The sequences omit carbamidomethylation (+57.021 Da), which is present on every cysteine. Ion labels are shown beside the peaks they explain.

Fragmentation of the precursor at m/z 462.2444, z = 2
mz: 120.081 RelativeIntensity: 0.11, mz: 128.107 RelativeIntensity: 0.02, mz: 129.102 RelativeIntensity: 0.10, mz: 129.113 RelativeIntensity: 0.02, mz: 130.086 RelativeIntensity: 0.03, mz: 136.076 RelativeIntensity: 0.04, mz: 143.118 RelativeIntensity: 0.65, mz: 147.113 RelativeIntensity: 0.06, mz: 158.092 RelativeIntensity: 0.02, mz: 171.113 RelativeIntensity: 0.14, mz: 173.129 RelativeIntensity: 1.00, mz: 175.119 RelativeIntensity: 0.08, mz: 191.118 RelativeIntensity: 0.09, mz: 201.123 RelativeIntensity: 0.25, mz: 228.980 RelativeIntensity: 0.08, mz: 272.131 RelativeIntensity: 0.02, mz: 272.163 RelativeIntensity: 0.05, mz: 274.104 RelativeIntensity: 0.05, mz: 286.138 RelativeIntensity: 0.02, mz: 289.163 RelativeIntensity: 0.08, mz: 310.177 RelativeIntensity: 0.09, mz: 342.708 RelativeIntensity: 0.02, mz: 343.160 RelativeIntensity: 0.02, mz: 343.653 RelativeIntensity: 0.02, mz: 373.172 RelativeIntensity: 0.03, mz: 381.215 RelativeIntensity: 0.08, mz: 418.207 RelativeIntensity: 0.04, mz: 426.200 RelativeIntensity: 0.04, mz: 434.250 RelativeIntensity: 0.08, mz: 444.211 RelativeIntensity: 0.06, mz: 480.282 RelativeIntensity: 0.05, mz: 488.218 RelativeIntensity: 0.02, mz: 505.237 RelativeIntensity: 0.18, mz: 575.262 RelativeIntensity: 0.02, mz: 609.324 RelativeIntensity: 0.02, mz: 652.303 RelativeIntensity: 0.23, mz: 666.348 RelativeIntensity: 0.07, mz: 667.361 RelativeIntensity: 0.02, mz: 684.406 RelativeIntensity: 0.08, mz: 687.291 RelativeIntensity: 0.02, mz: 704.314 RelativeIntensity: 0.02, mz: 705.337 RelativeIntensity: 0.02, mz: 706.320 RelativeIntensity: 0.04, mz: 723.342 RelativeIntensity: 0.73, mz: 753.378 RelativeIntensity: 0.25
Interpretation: unassigned
Precursor neutral mass: 922.474 Da

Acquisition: The protease here was trypsin. Acquisition: HCD on Orbitrap Exploris 480.